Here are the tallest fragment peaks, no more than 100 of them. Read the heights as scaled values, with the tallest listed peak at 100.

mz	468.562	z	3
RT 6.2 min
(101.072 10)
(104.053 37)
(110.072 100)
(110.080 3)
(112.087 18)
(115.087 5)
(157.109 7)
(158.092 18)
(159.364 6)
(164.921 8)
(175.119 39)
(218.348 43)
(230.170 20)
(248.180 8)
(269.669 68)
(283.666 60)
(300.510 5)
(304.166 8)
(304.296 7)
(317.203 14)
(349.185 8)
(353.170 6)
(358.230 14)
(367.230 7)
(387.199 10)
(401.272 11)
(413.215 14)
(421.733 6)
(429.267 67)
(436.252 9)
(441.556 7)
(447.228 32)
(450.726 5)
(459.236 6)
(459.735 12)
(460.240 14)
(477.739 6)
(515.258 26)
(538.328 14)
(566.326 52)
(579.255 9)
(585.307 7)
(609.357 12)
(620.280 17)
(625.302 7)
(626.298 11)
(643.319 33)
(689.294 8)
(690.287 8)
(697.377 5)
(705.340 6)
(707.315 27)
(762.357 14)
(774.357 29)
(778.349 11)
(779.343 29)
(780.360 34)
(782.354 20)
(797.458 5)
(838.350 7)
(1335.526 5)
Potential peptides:
#1 [TMT6plex]-QAHMQQM[Oxidation]ER | 0.99
Chemical formula: C53[13C]4H95N18[15N]O18S2 | Monoisotopic mass: 1402.6648 Da | Observed mass: 1402.664 Da
What each peak is:
110.072  imm(H)
429.267  b(2)
283.666  b(3)^2
566.326  b(3)
175.119  y(1)
104.053  imm(M)
643.319  y(5)-CH4SO
447.228  p-CH4SO^3
774.357  y(6)-CH4SO
707.315  y(5)
515.258  y(4)-CH4SO
230.170  tag ion
158.092  y(1)-NH3
112.087  imm(R-NH3)
413.215  b(5)^2
538.328  a(3)
358.230  b(1)
401.272  a(2)
387.199  y(3)-CH4SO
101.072  imm(Q)
579.255  y(4)
304.166  y(2)
349.185  b(4)^2
690.287  y(5)-NH3
838.350  y(6)
157.109  y(1)-H2O

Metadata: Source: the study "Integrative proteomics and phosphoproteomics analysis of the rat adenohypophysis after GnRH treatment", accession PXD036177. Sample source (organism): Rattus norvegicus. The sample: material: adenohypophysis; multiplexed conditions: negative control and GnRH (gonadorelin) treated. The peptides come from proteins digested with trypsin. The instrument in this experiment was Q Exactive HF; ions were fragmented by HCD.